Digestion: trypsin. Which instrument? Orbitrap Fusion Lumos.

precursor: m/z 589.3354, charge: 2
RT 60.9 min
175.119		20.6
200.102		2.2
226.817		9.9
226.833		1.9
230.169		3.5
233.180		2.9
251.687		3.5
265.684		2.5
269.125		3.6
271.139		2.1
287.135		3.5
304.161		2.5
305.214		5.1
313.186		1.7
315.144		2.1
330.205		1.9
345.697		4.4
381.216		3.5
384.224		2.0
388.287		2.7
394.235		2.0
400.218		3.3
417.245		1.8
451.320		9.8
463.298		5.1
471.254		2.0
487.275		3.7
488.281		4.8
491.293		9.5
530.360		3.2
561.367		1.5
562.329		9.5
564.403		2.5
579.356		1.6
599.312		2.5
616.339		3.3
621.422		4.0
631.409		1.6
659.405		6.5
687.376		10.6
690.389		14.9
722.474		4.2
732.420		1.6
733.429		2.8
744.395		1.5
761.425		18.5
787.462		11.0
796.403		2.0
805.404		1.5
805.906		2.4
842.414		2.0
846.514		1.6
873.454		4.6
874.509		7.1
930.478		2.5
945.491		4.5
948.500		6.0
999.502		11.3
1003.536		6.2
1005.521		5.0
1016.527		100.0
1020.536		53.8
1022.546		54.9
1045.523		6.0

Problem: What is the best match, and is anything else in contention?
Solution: (+304.21)-WAQALER (0.99)

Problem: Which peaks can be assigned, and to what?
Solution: 175.119 [y1], 761.425 [b4], 690.389 [b3], 687.376 [y6], 491.293 [b1], 562.329 [b2], 874.509 [b5], 463.298 [a1], 305.214 [whole tag], 488.281 [y4], 287.135 [y2-NH3], 616.339 [y5], 400.218 [y3-NH3], 733.429 [a4], 599.312 [y5-NH3], 304.161 [y2], 271.139 [int. AQA], 384.224 [int. AQAL], 471.254 [y4-NH3], 417.245 [y3], 313.186 [int. QAL], 846.514 [a5], 744.395 [b4-NH3]

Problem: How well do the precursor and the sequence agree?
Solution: Theory gives m/z 589.3361; the error is then -1.1 ppm.

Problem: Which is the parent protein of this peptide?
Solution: Glycerol kinase (glpK, Q6MJQ2), residues 488 to 494.